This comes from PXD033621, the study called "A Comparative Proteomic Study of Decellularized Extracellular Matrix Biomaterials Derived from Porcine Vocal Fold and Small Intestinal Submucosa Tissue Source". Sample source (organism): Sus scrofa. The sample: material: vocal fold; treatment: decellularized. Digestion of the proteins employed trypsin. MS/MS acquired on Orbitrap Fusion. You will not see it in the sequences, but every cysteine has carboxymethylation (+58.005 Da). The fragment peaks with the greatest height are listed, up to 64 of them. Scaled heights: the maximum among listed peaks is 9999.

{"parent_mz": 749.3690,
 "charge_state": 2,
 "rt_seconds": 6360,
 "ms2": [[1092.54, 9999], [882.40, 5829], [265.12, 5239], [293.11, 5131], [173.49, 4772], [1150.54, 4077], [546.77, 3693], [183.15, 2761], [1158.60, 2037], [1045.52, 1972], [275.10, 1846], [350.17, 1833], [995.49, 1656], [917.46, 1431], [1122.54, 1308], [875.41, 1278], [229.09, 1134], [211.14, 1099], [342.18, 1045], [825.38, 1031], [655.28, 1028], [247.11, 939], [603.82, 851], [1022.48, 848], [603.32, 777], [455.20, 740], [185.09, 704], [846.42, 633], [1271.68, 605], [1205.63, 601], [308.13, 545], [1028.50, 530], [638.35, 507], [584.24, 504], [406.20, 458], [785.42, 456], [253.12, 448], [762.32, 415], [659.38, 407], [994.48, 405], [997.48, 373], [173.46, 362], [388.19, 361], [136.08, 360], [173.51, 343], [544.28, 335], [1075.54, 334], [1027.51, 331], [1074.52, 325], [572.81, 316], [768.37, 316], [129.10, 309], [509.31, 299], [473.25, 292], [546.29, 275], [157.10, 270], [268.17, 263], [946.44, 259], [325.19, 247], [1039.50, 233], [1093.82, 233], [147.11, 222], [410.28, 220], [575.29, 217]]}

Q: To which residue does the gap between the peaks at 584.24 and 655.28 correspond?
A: Difference 71.04, in line with alanine (A) (residue mass 71.04).

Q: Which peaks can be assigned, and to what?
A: y1 +K 147.11 | y2 +C 308.13 | y3 +F 455.20 | y4 +E 584.24 | y5 +A 655.28 | y7 +GL 825.38 | y8 +G 882.40 | y9 +I 995.49 | y10 +P 1092.54 | y10(2+) 546.77 | y11 +L 1205.63 | y11(2+) 603.32 | b2 +EY 293.11 | b3 +L 406.20 | y1-H2O 129.10 | b2-H2O 275.10 | b3-H2O 388.19 | a2 265.12 | internal LP-CO 183.15 | internal LP 211.14 | internal PIG 268.17 | internal PIGG 325.19 | internal PIGGLA 509.31 | immonium Y 136.08 | y11(2+) 13C 603.82

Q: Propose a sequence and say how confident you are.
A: EYLPIGGLAEFCK
Conf.: 99%

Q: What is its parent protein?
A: Aspartate aminotransferase, mitochondrial (GOT2, P00506), residues 95 to 107; the same sequence is also encoded elsewhere (other genes: 2).

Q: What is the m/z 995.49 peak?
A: Ion: y9. m/z: 995.49. Corresponds to the last 9 residues (IGGLAEFCK), charge 1+.